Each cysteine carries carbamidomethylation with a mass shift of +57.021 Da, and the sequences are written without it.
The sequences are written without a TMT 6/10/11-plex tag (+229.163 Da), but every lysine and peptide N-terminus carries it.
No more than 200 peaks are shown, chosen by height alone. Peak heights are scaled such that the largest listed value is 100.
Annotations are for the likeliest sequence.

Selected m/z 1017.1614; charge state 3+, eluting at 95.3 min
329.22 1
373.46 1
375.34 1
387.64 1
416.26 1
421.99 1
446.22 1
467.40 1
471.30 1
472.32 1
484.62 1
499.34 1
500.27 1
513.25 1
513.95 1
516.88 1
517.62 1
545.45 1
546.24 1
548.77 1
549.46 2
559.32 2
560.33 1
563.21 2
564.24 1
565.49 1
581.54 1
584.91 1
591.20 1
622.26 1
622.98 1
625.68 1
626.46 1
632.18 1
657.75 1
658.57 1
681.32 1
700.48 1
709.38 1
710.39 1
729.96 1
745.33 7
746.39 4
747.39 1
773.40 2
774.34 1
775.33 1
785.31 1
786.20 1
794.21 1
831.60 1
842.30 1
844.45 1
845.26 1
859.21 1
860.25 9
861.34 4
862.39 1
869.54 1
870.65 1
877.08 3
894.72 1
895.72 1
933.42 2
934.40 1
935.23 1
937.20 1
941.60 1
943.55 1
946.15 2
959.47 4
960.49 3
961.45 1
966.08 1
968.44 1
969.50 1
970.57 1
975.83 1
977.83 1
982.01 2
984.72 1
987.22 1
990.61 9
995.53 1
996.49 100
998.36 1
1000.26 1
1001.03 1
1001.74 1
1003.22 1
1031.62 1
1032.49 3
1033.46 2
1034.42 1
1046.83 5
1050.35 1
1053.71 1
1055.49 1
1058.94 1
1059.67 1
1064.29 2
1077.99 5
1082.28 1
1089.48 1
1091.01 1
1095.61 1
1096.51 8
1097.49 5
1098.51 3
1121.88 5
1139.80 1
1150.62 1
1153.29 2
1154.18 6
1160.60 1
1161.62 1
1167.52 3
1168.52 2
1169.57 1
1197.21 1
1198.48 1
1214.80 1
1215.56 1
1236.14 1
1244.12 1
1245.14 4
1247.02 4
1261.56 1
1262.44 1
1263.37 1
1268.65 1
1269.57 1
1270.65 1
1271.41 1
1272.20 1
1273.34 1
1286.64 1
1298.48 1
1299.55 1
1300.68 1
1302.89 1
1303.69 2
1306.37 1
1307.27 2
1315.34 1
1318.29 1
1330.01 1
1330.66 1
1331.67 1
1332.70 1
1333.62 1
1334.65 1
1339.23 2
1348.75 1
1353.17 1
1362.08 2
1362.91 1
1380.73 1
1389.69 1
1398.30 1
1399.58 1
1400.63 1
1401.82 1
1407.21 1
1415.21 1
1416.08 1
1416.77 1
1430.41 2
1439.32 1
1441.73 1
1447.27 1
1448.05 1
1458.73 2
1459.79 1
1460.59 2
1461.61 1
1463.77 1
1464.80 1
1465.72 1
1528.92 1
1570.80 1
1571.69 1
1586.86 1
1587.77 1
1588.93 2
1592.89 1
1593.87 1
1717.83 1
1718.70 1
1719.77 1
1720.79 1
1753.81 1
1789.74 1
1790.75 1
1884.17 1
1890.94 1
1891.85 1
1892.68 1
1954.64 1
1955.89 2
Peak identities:
559.32	y5
745.33	y7 +GE
860.25	y8 +D
959.47	y9 +V
1096.51	y10 +H
1167.52	y11 +A
563.21	b3 +VSM(ox)
773.40	b5 +PI
1032.49	b7 +CV
564.24	b3 iso1
746.39	y7 iso1
861.34	y8 iso1
1033.46	b7 iso1
1097.49	y10 iso1
1168.52	y11 iso1
Best hit: VSM(ox)PICVGATAMQCMAHVDGELATVR (confident, 99%)
Monoisotopic mass: 3048.4526 Da | Bond coverage: 9 of 25 | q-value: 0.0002 | From protein: 2-Hydroxyacid oxidase 1 (Hao1, Q9WU19) | Position in protein: 71-96 | Residues the ladder does not order: V1-M3, P4-I5, C6-V7, G8-M15, G20-E21, L22-R26

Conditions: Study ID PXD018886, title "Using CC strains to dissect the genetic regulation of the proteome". Taxon: Mus musculus. Experimental condition: material: liver; strain: Collaborative Cross inbred strains (mixed); mixed: 10 Collaborative Cross mice of both sexes plus pooled reference channel. Proteins were digested with trypsin. Instrument: Orbitrap Fusion Lumos (fragmentation by CID). Fragment m/z values are accurate only to about 0.5.